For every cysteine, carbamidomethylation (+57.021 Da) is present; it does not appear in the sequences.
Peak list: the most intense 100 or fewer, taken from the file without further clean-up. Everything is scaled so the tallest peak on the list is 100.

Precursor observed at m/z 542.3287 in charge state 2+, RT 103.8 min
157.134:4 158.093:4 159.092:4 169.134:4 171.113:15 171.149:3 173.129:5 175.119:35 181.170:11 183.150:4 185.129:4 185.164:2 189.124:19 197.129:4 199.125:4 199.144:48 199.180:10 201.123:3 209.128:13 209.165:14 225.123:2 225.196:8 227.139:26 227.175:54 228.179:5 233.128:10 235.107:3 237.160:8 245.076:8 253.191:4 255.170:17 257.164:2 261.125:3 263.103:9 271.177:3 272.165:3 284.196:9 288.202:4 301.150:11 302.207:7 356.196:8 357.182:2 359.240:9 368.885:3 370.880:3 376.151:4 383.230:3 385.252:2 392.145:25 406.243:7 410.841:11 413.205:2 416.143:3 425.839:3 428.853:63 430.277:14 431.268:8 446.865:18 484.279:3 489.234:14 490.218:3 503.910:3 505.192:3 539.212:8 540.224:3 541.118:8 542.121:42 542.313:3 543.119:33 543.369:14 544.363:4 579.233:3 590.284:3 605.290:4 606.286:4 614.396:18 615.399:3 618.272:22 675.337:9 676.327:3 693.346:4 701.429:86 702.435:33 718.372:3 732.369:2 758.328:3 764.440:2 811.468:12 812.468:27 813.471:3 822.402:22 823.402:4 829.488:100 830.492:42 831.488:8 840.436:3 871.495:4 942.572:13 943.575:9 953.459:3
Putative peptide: (+42.01)-VLQSALAAIR (confident, 99%)
Modifications: acetylation on the N-terminus; Elemental formula: C48H86N14O14; Calculated mass: 1082.6448 Da; Share of listed intensity explained: 43%; Backbone bonds with an ion: 8 of 9; Species: Homo sapiens; Observed mass: 1082.643 Da
Fragment ions:
m/z 829.488: y8
m/z 701.429: y7
m/z 227.175: a2
m/z 830.492: y8 M+1
m/z 175.119: y1
m/z 702.435: y7 M+1
m/z 812.468: y8-NH3
m/z 614.396: y6
m/z 255.170: b2
m/z 430.277: y4
m/z 942.572: y9
m/z 943.575: y9 M+1
m/z 359.240: y3
m/z 831.488: y8 M+2
m/z 237.160: b2-H2O
m/z 406.243: y8-H2O 2+
m/z 228.179: a2 M+1
m/z 157.134: internal AL-CO
m/z 288.202: y2
m/z 158.093: y1-NH3
m/z 185.129: internal AL
m/z 383.230: b3
m/z 813.471: y8-NH3 M+1
m/z 615.399: y6 M+1
m/z 271.177: y2-NH3

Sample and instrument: Sample species: Homo sapiens. Proteins were digested with trypsin. Fragmentation by HCD.